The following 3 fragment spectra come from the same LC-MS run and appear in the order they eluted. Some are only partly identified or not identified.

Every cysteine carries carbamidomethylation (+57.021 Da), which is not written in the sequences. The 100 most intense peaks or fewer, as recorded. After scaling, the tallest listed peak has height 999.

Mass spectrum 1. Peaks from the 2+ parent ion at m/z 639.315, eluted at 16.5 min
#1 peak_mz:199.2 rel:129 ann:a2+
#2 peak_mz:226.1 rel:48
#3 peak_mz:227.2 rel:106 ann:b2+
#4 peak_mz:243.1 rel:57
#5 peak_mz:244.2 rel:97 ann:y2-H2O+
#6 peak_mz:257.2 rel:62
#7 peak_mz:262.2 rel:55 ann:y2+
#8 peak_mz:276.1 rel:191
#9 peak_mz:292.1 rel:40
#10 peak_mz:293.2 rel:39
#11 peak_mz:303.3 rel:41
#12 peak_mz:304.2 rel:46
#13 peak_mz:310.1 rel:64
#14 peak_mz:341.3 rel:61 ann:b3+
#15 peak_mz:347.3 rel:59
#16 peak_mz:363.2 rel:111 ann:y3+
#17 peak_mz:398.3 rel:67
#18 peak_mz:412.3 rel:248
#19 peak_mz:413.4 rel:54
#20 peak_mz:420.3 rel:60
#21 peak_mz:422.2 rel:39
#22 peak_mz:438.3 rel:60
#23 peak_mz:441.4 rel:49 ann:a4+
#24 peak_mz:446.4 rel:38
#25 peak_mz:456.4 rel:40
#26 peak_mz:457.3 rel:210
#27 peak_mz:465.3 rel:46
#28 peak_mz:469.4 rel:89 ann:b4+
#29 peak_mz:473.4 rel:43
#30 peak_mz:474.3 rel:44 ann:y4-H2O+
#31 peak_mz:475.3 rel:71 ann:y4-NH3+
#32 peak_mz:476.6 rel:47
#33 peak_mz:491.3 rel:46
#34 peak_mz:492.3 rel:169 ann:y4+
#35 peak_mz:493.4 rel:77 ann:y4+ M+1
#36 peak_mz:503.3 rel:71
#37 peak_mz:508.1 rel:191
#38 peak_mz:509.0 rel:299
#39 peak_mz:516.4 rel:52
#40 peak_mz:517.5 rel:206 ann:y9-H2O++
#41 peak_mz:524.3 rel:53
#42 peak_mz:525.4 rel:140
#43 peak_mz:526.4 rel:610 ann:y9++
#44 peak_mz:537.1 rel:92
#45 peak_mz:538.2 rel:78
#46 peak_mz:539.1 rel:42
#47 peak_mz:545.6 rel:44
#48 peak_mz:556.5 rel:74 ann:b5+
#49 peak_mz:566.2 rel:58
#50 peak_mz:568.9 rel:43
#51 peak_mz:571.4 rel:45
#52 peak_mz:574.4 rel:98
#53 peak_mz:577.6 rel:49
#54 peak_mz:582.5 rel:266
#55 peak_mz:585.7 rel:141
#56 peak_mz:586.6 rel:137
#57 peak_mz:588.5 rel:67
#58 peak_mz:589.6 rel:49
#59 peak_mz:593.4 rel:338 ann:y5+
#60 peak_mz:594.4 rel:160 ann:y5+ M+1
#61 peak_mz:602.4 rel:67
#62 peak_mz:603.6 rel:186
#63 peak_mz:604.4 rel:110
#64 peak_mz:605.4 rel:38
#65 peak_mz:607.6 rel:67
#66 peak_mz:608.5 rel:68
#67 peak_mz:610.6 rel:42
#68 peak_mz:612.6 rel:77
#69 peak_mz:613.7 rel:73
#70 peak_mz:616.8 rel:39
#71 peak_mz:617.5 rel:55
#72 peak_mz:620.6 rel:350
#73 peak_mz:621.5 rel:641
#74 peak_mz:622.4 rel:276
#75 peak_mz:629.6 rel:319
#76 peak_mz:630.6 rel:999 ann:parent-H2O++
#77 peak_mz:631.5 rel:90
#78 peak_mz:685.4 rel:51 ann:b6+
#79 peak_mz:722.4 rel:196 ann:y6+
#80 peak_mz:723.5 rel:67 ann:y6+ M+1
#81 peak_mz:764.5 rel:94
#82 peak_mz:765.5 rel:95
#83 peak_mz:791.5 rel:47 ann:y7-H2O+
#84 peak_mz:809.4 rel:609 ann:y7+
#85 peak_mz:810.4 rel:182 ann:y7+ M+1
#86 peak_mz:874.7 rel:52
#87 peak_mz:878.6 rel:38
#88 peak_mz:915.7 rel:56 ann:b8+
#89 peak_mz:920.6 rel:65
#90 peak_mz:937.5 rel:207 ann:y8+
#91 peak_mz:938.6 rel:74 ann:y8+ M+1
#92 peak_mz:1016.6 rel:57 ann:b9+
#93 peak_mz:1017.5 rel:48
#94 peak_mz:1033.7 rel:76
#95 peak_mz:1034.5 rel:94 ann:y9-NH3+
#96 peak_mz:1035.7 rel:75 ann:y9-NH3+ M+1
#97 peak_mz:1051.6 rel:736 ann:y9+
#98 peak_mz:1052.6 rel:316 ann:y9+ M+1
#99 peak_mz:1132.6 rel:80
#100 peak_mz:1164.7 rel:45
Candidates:
* LLNQSQ(deam)TETDK, high
Calculated monoisotopic mass: 1276.6147 Da | Bonds covered: 8 of 10 | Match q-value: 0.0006 | Protein: Oligopeptide-binding protein OppA (oppA, P24141) | Residues: 480-490

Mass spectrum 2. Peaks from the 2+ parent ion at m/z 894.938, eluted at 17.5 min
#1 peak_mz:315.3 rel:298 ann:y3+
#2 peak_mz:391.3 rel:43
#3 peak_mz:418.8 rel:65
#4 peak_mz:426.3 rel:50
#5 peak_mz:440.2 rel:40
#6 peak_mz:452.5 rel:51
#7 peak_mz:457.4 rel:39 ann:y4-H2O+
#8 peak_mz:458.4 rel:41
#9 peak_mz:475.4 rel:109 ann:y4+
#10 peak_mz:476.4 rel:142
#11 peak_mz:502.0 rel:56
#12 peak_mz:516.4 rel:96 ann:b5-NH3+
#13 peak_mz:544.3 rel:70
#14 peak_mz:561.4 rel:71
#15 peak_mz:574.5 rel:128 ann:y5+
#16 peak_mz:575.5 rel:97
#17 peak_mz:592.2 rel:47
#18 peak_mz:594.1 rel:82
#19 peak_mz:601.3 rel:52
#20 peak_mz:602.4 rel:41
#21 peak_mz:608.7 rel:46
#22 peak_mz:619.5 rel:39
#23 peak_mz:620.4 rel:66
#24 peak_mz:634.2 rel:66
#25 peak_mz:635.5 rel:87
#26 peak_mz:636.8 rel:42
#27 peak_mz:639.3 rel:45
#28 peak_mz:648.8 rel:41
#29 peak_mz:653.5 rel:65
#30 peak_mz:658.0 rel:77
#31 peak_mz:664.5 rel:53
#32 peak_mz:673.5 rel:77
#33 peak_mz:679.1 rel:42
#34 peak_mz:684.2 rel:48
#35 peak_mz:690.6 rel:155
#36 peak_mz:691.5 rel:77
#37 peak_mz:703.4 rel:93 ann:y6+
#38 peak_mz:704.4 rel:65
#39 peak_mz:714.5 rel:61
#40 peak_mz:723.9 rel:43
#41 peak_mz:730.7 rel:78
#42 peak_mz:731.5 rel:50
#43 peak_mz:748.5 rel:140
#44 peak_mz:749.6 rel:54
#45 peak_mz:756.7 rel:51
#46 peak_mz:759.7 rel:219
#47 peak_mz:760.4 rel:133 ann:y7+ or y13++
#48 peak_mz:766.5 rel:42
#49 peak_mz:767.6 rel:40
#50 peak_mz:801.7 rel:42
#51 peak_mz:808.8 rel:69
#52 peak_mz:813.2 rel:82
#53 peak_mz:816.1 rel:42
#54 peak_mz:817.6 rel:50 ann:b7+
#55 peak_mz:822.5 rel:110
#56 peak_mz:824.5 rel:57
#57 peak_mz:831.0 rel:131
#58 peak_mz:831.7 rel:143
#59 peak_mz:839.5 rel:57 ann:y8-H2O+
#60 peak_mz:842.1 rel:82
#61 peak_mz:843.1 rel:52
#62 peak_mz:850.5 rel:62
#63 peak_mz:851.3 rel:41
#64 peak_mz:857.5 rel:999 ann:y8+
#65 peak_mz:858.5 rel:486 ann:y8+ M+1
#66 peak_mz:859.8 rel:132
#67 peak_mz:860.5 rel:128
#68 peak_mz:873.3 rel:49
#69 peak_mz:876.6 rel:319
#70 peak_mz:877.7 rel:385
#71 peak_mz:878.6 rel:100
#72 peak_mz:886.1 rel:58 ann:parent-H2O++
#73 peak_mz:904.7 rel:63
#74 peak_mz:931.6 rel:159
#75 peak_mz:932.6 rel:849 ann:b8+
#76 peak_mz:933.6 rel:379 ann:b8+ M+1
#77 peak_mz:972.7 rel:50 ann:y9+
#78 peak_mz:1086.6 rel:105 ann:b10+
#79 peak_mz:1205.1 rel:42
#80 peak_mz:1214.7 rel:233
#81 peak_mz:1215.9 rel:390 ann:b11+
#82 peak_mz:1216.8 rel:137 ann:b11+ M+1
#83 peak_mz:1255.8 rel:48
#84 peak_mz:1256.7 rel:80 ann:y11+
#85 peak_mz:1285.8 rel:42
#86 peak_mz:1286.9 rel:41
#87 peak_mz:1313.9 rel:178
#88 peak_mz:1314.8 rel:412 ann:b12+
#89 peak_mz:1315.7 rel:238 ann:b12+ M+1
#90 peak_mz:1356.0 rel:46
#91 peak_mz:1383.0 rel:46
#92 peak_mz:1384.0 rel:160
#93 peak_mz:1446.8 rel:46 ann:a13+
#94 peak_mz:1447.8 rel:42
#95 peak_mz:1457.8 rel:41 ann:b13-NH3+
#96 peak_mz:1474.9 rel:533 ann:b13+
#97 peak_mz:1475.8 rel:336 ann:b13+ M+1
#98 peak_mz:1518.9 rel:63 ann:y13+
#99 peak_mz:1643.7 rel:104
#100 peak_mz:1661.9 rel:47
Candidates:
* AAQYVRQN(deam)PGEVCPAK, medium
* AAQ(deam)YVRQNPGEVCPAK, very low
* AAQYVRQ(deam)NPGEVCPAK, very low
Protein: Alkyl hydroperoxide reductase C (ahpC, P80239) | Residues: 154-169

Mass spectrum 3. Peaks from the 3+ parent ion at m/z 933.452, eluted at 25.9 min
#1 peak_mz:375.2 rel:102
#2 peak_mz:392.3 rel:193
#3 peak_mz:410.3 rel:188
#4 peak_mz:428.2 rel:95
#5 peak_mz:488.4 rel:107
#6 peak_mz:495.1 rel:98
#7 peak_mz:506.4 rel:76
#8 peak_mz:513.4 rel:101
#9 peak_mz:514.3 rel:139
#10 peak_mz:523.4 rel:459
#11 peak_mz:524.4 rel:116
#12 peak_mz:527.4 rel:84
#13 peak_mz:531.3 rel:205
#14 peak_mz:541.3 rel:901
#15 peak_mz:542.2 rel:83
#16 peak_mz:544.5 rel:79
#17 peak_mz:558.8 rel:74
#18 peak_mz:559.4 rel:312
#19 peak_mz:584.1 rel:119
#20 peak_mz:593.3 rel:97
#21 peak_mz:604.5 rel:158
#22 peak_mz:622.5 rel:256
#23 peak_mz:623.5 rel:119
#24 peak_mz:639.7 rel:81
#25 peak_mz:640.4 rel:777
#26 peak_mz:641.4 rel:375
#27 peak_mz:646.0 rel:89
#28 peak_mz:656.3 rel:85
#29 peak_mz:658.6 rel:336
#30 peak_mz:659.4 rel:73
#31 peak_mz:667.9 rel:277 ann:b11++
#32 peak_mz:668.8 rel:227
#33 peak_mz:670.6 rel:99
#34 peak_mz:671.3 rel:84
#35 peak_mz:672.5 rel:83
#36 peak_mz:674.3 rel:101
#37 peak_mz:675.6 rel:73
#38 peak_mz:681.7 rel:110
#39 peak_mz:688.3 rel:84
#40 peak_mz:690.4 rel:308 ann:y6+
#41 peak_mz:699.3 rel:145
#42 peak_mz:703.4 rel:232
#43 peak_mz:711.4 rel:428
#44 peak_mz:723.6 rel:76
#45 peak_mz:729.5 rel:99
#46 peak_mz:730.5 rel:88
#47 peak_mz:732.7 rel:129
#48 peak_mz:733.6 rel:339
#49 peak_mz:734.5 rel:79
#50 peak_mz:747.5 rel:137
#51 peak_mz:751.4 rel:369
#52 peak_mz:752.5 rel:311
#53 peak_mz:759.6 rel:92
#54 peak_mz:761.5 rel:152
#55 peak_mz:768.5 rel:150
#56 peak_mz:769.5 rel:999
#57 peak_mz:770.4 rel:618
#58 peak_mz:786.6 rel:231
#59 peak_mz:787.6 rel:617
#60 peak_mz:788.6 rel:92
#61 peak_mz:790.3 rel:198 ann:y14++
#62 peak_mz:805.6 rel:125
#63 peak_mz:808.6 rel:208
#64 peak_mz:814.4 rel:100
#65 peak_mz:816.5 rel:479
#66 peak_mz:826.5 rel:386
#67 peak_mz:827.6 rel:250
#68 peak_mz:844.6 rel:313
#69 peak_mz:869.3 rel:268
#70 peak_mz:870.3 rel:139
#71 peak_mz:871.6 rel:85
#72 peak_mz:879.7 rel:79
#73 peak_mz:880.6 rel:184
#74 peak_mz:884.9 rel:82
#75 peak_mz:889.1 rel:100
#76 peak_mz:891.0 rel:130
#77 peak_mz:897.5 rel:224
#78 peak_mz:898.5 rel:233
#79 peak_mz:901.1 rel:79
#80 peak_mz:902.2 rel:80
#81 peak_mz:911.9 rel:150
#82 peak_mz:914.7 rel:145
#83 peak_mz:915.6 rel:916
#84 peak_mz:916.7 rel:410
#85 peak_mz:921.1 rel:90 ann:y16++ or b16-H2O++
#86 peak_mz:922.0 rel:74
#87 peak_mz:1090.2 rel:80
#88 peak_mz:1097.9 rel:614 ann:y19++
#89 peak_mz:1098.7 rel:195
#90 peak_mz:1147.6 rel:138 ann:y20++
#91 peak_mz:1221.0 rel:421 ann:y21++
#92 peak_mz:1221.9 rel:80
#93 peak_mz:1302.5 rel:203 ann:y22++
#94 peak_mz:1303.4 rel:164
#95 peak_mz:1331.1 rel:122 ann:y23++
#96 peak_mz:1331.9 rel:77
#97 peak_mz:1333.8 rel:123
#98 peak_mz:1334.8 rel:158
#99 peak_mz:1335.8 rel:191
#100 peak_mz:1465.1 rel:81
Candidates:
* HGYFVPQQ(deam)FNN(deam)PSNPEIHRQTTGK, very low
* HGYFVPQQFN(deam)N(deam)PSNPEIHRQTTGK, very low
* HGYFVPQ(deam)QFNN(deam)PSNPEIHRQTTGK, very low
* HGYFVPQQFN(deam)NPSN(deam)PEIHRQTTGK, very low

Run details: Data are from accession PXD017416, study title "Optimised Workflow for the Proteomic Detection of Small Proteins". Organism: Bacillus subtilis subsp. subtilis str. 168. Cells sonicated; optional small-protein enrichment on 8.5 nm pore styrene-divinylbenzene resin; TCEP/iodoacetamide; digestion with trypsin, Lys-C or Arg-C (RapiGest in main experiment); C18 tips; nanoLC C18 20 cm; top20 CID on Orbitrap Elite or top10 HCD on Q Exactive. Sample conditions: strain: 168 trp+; material: cells (intracellular proteins); extract: Lys-C digest; method: LTQ Orbitrap Elite, CID. The peptides result from digestion with trypsin. Note that fragmentation was by CID. Fragment masses are of low resolution, good to about 0.5 m/z.